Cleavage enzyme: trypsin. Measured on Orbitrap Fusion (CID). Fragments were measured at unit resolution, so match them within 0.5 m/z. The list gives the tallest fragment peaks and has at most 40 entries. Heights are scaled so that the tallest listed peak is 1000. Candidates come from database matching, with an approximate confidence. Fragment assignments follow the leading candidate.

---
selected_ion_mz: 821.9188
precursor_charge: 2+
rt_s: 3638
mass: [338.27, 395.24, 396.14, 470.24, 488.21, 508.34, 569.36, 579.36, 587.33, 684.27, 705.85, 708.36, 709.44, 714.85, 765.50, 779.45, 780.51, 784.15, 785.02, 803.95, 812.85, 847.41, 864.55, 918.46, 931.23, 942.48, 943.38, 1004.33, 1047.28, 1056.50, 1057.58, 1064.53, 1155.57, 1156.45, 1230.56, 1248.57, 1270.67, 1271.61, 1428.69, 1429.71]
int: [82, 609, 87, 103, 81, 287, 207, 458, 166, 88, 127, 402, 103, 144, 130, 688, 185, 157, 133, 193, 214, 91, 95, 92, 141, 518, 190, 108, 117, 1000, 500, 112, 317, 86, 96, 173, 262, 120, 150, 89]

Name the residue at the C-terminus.
Residue: arginine (R).

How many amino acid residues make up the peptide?
The peptide has 15 residues.

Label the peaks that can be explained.
m/z 338.27: y2+
m/z 395.24: y3+
m/z 396.14: y3+ M+1
m/z 470.24: b5-H2O+
m/z 488.21: b5+
m/z 508.34: y4+
m/z 569.36: b6-H2O+
m/z 579.36: y5+
m/z 587.33: b6+
m/z 684.27: b7-NH3+
m/z 705.85: y13-H2O++
m/z 708.36: y6+
m/z 709.44: y6+ M+1
m/z 714.85: y13++
m/z 765.50: y14++
m/z 779.45: y7+
m/z 780.51: y7+ M+1
m/z 812.85: precursor-H2O++
m/z 847.41: b8-NH3+
m/z 864.55: b8+
m/z 918.46: b9-NH3+
m/z 942.48: y8+
m/z 943.38: y8+ M+1
m/z 1056.50: y9+
m/z 1057.58: y9+ M+1
m/z 1064.53: b10+
m/z 1155.57: y10+
m/z 1156.45: y10+ M+1
m/z 1230.56: b12-H2O+
m/z 1248.57: b12+
m/z 1270.67: y11+
m/z 1271.61: y11+ M+1
m/z 1428.69: y13+
m/z 1429.71: y13+ M+1

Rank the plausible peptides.
1) LTSADVNYAEALGYR 0.99

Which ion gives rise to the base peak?
m/z 1056.50, ion y9+, the last 9 residues (NYAEALGYR), charge 1+.

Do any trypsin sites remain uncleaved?
Zero missed sites.

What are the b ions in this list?
b5, b6, b8, b10 and b12.

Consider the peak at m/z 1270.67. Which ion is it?
At m/z 1270.67: y11+, corresponding to the last 11 residues (DVNYAEALGYR), charge 1+.